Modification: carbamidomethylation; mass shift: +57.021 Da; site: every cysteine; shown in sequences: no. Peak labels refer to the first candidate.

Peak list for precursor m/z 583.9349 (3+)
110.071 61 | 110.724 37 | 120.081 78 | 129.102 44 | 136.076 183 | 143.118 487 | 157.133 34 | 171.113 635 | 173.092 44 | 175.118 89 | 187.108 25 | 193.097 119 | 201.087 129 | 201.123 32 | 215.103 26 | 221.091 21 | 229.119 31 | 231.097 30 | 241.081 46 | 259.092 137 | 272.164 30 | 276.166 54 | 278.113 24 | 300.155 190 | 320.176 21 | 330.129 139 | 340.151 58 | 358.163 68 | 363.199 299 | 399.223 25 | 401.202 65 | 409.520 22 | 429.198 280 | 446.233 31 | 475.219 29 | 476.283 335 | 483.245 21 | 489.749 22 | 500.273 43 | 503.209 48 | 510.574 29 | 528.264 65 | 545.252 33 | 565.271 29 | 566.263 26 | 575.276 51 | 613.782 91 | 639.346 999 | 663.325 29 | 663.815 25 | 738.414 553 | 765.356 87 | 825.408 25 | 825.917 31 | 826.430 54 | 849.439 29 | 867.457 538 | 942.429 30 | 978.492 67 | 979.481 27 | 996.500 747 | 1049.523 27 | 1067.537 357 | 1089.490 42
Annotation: y1 +R 175.12; y4 +AAE 446.23; y5 +E 575.28; y8 +ETH 942.43; y9 +F 1089.49; y9++ 545.25; y10++ +H 613.78; y11++ +V 663.33; y13++ +GF 765.36; y13+++ 510.57; b2 +GY 221.09; b3 +G 278.11; a2 193.10; imm(H) 110.07; imm(F) 120.08; imm(Y) 136.08
Suggested sequence: GYGFVHFETHEAAER [0.90]
Modifications: none
Elemental formula: C79H108N22O24
Monoisotopic mass: 1748.7907 Da
Intensity explained: 12%
Cleavages seen: 9 of 14
Observed mass: 1748.783 Da
Probable second peptide in the scan: VAEEVYLSTR [z=2] - b2 171.11; y2 276.17; b3 300.16; y3 363.20; b4 429.20; y4 476.28; b5 528.26; y5 639.35; y6 738.41; y7 867.46; y8 996.50; y9 1067.54

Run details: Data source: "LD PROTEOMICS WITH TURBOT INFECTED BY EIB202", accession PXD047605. Sample: Scophthalmus maximus. Sample details: material: liver lipid droplets; time: 48 hours post-injection; treatment: PBS injection (control). Protease for the digest: trypsin. Which instrument and fragmentation? Q Exactive HF and HCD.